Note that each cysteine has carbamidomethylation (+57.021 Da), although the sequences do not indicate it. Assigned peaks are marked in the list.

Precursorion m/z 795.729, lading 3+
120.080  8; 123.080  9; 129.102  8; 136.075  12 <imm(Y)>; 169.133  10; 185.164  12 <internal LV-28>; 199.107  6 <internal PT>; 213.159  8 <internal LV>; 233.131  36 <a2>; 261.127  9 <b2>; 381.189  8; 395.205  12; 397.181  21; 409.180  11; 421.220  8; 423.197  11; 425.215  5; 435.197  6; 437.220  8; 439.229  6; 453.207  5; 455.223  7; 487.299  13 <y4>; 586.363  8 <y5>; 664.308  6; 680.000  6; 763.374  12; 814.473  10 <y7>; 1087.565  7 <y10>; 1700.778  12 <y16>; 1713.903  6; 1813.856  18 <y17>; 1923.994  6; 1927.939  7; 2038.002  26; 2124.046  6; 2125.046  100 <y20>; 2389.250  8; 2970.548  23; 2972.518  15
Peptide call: M[+15.9949]LPTIIADNAGYDSADLVAQLR + a sodium ion in place of a proton (+21.982 Da) (site open)
Conf.: tentative
Competing matches: none in contention

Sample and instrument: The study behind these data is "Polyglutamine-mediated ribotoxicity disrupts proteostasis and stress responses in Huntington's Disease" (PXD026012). Organisms in this study: Homo sapiens and Mus musculus. Sample details: method: HCD, Orbitrap MS/MS peak list (MaxQuant). The digesting enzyme was trypsin. Note that fragments of known charge are reported as if singly charged.